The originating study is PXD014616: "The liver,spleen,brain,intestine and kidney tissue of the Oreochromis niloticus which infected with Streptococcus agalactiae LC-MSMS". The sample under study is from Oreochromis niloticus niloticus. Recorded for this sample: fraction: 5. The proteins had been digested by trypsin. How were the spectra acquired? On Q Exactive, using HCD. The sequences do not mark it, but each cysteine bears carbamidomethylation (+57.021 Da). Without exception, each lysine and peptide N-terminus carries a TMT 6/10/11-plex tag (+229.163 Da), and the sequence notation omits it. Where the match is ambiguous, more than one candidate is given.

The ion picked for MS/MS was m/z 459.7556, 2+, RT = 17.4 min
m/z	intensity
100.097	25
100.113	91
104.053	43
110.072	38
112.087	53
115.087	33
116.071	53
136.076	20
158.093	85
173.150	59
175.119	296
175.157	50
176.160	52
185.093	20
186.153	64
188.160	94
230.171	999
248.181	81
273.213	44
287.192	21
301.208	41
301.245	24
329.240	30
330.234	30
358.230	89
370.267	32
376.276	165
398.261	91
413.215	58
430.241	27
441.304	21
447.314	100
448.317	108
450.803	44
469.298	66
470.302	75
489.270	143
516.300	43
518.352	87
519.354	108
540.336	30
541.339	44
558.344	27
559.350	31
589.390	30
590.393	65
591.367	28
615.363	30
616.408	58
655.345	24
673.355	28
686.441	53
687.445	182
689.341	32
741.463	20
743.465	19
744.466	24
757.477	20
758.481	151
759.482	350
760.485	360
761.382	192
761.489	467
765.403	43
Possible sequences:
1) GAMPSAR (confidence 55%)
Measured neutral mass: 917.497 Da
Peaks accounted for:
ion	m/z
y1	175.119
y4	430.241
b1	287.192
b2	358.230
b3	489.270
b5	673.355
y1-NH3	158.093
y4-NH3	413.215
b5-H2O	655.345
a2	330.234
immonium M	104.053
immonium R-NH3	112.087
intact tag	230.171